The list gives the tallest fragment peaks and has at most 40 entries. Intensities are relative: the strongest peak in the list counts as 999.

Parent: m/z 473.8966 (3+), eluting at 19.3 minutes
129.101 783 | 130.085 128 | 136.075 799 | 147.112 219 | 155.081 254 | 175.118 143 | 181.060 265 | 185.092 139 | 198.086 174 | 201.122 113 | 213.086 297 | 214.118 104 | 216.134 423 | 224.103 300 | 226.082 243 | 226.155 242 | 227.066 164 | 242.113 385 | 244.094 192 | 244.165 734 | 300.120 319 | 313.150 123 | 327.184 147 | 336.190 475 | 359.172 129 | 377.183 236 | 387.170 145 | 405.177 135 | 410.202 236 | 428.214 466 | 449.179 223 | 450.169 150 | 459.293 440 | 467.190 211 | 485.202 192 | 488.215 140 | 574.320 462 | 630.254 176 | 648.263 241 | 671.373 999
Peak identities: {"147.112": "y1", "244.165": "y2", "459.293": "y4", "574.320": "y5", "671.373": "y6", "336.190": "y6++", "244.094": "b2", "485.202": "b5", "648.263": "b6", "129.101": "y1-H2O", "130.085": "y1-NH3", "226.155": "y2-H2O", "327.184": "y6-H2O++", "226.082": "b2-H2O", "227.066": "b2-NH3", "467.190": "b5-H2O", "630.254": "b6-H2O", "313.150": "a3", "155.081": "PG internal", "185.092": "DP-CO internal", "213.086": "DP internal", "216.134": "SK internal", "224.103": "PGS-H2O internal", "242.113": "PGS internal", "300.120": "PDS internal", "405.177": "PGSY internal", "428.214": "PDSK internal", "136.075": "Y immonium"}
Putative IDs:
1) QDPGSYTPDSKPK | 0.99
PTMs: none
Chemical formula: C61H94N16O23
Theoretical neutral mass: 1418.6678 Da
Precursor error: +0.1 ppm
Explained intensity: 82%
Bond coverage: 8 of 12
Taxon: Mus musculus

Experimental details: Species sampled: Mus musculus. The study tests whether a peripheral nerve crush injury triggers dystonia-like movement in mice carrying the DYT-TOR1A knock-in mutation, compared with wild-type mice. Cortex, striatum and cerebellum from injured and naive animals were profiled by proteomics as part of a multi-omic analysis. Experimental condition: material: cerebral cortex; treatment: naive (no nerve injury); fraction: 5. Enzyme: trypsin. Acquisition: HCD on Orbitrap Fusion.